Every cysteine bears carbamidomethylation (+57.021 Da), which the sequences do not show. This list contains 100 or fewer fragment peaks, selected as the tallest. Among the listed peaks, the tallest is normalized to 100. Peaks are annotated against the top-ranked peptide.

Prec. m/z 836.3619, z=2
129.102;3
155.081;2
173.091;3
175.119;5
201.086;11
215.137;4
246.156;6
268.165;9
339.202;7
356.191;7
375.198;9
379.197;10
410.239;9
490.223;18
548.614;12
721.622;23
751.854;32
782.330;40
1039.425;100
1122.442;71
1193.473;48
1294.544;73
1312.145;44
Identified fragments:
173.091 → a2
175.119 → y1
201.086 → b2
246.156 → y2
375.198 → y3
490.223 → y4
782.330 → y6
1039.425 → y8
1294.544 → y11-64
Peptide: EAITAM[Oxidation]QEYEDEAR
Assignment confidence: firm
Mass error: -0.1 ppm
Matched intensity: 48%
Backbone bonds with an ion: 7 of 13
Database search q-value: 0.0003
From protein: Uncharacterized protein (CHLRE_11g477850v5, A0A2K3D8G2)
Location: 1008-1021
Order taken from the database: E1-A2, I3-M6, Q7-E8, Y9-E10

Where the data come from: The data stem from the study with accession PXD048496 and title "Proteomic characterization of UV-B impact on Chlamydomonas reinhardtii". The sample derives from Chlamydomonas reinhardtii. Experimental condition: material: cells, membrane-enriched pellet; treatment: control (UV-B blocked); time: 16 h; medium: High Salt Medium. The protein sample was treated with trypsin for digestion. Measured on Q Exactive HF.